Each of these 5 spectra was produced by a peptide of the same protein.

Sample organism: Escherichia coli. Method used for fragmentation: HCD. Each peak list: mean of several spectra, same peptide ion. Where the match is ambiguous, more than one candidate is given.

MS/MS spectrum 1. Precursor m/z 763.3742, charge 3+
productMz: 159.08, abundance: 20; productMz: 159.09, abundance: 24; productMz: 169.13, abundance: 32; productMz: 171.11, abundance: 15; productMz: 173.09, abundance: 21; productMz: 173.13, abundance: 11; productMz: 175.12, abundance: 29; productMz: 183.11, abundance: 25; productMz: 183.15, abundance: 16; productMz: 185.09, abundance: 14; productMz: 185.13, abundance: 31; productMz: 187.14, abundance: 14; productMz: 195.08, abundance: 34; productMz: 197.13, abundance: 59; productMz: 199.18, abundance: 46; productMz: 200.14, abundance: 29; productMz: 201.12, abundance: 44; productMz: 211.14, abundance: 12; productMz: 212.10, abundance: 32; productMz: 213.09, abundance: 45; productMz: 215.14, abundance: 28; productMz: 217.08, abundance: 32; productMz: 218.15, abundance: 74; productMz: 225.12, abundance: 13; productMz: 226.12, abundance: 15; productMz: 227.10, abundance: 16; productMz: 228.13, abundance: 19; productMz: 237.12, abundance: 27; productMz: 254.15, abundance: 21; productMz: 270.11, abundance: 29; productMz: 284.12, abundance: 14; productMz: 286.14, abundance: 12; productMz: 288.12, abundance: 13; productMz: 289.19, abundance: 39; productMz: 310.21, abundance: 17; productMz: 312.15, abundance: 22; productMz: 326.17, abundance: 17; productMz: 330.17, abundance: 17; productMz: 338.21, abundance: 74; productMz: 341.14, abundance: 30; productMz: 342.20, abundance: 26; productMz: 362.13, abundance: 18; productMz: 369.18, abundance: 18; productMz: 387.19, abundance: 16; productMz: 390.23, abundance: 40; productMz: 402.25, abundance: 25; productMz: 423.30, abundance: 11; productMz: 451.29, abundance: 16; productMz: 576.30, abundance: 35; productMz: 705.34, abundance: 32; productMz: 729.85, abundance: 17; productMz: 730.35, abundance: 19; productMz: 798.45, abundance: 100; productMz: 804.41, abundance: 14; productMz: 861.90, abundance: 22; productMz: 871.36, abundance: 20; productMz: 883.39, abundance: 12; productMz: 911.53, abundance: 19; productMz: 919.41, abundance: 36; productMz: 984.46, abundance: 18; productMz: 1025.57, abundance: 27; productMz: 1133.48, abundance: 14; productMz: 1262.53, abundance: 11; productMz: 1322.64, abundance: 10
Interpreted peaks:
  218.15 y2
  289.19 y3
  390.23 y4
  576.30 y6
  705.34 y7
  804.41 y8
  729.85 y13^2+
  861.90 y15^2+
  919.41 y16^2+
  225.12 b2
  338.21 b3
  451.29 b4
  200.14 y2-H2O
  201.12 y2-NH3
  197.13 a2
  310.21 a3
  423.30 a4
  270.11 int. GET-H2O
  286.14 int. VEG
  288.12 int. GET
  312.15 int. LDT-H2O
  330.17 int. LDT
  342.20 int. LLD
  730.35 y13^2+ iso1
Candidate: Q(pyro)ILLDTYYGRDYVEGETAAK 0.99

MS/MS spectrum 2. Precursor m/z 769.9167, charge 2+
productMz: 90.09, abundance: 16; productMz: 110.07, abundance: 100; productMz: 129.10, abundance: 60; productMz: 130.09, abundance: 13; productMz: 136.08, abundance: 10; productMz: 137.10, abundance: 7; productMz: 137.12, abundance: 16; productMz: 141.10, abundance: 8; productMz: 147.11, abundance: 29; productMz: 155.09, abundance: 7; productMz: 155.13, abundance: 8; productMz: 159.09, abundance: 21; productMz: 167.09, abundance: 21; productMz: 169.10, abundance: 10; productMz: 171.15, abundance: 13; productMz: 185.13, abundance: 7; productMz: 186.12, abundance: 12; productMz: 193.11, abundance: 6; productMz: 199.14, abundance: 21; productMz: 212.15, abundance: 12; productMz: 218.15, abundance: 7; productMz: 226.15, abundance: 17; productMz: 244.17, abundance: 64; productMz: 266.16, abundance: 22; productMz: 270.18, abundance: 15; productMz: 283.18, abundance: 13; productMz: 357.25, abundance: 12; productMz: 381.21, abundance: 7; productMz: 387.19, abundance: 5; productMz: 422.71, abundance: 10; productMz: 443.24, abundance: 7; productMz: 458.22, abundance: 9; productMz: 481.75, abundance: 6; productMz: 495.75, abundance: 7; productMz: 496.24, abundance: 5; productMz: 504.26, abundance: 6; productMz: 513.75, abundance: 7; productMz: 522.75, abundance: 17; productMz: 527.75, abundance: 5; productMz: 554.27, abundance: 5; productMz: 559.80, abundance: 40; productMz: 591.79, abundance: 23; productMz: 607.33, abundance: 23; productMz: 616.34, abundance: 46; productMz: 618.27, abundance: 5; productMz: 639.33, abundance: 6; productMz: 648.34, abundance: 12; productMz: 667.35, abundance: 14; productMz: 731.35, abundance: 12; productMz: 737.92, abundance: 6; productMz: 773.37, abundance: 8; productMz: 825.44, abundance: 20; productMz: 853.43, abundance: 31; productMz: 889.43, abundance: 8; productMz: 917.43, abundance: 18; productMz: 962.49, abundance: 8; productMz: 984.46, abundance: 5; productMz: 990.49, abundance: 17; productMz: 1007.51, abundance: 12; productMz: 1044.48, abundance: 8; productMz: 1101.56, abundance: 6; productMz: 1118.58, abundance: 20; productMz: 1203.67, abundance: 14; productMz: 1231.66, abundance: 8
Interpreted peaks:
  147.11 y1
  244.17 y2
  357.25 y3
  618.27 b5
  731.35 b6
  917.43 b7
  527.75 b8^2+
  591.79 b9^2+
  648.34 b10^2+
  129.10 y1-H2O
  130.09 y1-NH3
  226.15 y2-H2O
  554.27 b5-CH4SO
  667.35 b6-CH4SO
  853.43 b7-CH4SO
  990.49 b8-CH4SO
  1118.58 b9-CH4SO
  1231.66 b10-CH4SO
  639.33 b10-H2O^2+
  889.43 a7
  737.92 parent-CH4SO^2+
  110.07 imm H
  159.09 imm W
Candidate: RAENM(ox)LWHKLPK 0.99

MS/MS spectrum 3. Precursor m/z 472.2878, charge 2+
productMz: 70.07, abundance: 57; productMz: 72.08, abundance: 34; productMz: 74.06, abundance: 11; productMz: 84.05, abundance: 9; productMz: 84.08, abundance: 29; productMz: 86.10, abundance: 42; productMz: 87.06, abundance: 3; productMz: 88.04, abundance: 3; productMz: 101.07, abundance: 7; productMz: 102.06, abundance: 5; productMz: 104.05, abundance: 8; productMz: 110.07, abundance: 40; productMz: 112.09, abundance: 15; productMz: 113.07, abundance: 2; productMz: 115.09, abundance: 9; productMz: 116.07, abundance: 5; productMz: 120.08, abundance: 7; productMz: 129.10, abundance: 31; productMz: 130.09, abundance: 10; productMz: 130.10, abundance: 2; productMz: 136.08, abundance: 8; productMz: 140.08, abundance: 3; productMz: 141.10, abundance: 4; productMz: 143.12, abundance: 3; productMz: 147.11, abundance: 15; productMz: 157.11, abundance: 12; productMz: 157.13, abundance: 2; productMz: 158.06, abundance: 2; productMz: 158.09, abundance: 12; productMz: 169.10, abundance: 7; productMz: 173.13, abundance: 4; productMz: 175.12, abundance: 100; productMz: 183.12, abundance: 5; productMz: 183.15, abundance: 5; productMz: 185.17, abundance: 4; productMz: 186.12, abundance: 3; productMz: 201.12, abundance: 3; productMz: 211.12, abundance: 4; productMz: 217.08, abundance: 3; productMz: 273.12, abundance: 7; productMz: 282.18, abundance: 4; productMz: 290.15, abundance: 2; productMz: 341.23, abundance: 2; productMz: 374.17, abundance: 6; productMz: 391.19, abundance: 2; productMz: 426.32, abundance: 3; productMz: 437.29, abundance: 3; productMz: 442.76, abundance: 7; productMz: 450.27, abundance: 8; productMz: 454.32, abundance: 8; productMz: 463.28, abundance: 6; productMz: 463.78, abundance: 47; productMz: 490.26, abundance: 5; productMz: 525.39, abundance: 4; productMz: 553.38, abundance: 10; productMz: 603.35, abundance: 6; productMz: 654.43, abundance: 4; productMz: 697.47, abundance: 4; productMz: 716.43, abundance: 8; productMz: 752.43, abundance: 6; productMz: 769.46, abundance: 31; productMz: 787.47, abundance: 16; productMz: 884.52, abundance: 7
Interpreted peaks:
  175.12 y1
  290.15 y2
  391.19 y3
  490.26 y4
  603.35 y5
  716.43 y6
  787.47 y7
  341.23 b3
  454.32 b4
  553.38 b5
  654.43 b6
  769.46 b7
  157.11 y1-H2O
  158.09 y1-NH3
  273.12 y2-NH3
  374.17 y3-NH3
  211.12 b2-NH3
  437.29 b4-NH3
  752.43 b7-NH3
  426.32 a4
  525.39 a5
  463.28 parent-H2O^2+
  463.78 parent-NH3^2+
  173.13 int. VT-CO
  201.12 int. VT
  217.08 int. TD
  72.08 imm V
  74.06 imm T
  86.10 imm L/I
  88.04 imm D
  112.09 imm R-NH3
Candidate: RALIVTDR 0.99

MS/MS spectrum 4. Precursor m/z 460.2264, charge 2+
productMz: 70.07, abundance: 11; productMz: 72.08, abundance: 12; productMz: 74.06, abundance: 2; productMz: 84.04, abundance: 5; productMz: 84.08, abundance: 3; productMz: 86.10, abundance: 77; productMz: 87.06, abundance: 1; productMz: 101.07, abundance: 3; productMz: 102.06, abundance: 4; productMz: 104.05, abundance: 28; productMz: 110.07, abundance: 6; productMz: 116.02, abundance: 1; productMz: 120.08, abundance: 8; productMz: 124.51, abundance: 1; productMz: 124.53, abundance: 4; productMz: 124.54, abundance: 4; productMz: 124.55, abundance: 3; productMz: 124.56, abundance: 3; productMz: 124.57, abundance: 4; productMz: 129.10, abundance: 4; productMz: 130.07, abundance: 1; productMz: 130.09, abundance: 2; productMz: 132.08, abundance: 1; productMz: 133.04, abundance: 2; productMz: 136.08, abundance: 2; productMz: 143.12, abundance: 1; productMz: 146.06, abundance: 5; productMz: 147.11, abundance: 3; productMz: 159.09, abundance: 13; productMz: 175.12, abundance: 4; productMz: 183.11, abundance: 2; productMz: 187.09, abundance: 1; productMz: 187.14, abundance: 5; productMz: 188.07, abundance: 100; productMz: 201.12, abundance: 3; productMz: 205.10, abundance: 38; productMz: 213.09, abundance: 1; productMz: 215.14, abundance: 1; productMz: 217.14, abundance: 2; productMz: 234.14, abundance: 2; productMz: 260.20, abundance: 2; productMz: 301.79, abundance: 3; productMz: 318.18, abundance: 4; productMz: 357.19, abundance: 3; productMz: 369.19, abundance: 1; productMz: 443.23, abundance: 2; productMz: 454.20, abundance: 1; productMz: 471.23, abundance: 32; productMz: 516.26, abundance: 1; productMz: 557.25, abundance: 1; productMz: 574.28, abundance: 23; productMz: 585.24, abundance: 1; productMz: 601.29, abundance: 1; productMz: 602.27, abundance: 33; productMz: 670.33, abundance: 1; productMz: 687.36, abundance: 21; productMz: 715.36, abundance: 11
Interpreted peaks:
  205.10 y1
  318.18 y2
  357.19 b3
  471.23 b4
  602.27 b5
  715.36 b6
  187.09 y1-H2O
  454.20 b4-NH3
  585.24 b5-NH3
  443.23 a4
  574.28 a5
  687.36 a6
  84.04 imm E-H2O
  86.10 imm L/I
  87.06 imm N
  102.06 imm E
  104.05 imm M
  159.09 imm W
Candidate: RAENMLW 0.98

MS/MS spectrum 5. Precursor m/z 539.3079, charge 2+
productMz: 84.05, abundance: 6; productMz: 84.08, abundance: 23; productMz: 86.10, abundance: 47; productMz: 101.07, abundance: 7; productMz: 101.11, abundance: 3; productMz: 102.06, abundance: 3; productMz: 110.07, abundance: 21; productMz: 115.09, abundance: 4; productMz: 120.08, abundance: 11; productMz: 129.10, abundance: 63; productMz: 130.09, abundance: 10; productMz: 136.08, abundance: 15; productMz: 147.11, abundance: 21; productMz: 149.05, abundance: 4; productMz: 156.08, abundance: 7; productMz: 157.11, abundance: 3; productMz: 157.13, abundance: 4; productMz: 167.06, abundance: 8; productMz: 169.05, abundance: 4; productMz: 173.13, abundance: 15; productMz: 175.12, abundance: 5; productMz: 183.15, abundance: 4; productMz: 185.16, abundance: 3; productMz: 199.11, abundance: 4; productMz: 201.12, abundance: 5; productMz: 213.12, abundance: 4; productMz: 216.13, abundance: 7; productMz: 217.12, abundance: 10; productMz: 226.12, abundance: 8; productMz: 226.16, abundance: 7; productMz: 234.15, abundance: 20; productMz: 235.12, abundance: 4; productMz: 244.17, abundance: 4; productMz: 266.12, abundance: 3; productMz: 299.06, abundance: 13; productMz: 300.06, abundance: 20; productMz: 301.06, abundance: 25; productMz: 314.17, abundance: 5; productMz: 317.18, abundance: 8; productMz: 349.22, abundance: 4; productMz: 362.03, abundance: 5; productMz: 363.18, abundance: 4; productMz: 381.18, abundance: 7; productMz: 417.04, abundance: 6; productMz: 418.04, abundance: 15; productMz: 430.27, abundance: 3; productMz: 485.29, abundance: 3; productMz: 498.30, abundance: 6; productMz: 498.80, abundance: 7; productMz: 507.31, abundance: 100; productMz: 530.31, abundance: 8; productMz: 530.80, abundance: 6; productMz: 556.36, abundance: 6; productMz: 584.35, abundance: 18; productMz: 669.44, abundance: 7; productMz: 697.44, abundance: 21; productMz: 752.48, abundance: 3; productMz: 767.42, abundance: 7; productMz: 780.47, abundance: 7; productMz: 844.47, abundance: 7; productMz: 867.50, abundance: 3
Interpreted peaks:
  147.11 y1
  234.15 y2
  381.18 y3
  485.29 b5
  584.35 b6
  697.44 b7
  349.22 b7^2+
  844.47 b8
  129.10 y1-H2O
  130.09 y1-NH3
  216.13 y2-H2O
  217.12 y2-NH3
  317.18 y3-CH4SO
  363.18 y3-H2O
  430.27 y4-CH4SO
  780.47 b8-CH4SO
  867.50 b9-CH4SO
  556.36 a6
  669.44 a7
  507.31 parent-CH4SO^2+
  530.31 parent-H2O^2+
  530.80 parent-NH3^2+
  84.08 imm K-NH3
  86.10 imm L/I
  101.11 imm K
Candidate: RAVASVLM(ox)SK 0.99

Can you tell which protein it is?
Bifunctional aldehyde-alcohol dehydrogenase AdhE (adhE, P0A9Q7).

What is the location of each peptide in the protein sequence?
RAVASVLMSK (229-238), RAENMLW (447-453), RAENMLWHKLPK (447-458), RALIVTDR (481-488), QILLDTYYGRDYVEGETAAK (856-875).

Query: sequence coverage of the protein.
covered=50; length=891 residues; coverage=6%